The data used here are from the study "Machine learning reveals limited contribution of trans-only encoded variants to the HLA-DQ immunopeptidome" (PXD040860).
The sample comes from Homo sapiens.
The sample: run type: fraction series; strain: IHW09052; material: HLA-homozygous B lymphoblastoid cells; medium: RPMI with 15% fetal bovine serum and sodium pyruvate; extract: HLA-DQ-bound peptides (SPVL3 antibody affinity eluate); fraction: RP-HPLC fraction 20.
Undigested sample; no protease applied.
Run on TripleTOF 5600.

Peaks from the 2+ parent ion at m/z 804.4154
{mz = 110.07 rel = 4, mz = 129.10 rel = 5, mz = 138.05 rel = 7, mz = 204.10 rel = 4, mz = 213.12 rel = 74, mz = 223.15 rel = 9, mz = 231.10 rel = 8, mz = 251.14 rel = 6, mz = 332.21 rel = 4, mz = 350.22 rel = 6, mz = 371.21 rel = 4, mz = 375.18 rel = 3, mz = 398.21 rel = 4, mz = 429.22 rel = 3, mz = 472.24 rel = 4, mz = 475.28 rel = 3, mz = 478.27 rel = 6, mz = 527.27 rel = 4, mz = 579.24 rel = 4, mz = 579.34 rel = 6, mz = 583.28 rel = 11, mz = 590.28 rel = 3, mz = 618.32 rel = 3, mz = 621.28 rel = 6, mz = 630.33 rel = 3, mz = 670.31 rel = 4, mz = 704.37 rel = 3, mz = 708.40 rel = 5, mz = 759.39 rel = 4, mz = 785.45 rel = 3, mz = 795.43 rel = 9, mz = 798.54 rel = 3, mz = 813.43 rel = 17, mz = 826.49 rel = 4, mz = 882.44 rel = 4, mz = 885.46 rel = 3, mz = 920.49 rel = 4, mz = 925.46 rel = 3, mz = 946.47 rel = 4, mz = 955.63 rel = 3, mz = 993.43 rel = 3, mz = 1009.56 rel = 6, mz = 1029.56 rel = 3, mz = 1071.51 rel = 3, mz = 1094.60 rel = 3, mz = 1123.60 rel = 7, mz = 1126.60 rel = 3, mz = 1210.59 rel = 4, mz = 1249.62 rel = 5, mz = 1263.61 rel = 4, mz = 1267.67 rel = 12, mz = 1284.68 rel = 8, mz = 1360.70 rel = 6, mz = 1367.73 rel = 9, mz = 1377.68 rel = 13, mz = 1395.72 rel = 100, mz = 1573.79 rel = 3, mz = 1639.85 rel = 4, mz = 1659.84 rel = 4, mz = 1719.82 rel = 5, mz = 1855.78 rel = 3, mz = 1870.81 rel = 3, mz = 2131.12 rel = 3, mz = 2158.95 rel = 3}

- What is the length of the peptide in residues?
  The peptide is 15 residues long.

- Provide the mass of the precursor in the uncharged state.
  By the relation M = (m/z − 1.00728) × 2, M is 1606.816 Da.

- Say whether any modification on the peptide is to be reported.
  The answer is no.

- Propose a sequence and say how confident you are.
  HIVQTFSPVNSGQPP (99%)

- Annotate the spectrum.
  213.12 y2, 398.21 y4, 882.44 y9, 350.22 b3, 579.34 b5, 813.43 b7, 1009.56 b9, 1123.60 b10, 1267.67 b12, 1395.72 b13, 332.21 b3-H2O, 795.43 b7-H2O, 1367.73 a13, 110.07 Imm-H

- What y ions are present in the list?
  y2, y4 and y9.

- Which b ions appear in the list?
  b3, b5, b7, b9, b10, b12 and b13.

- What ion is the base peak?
  m/z 1395.72 represents b13, namely the first 13 residues (HIVQTFSPVNSGQ), charge 1+.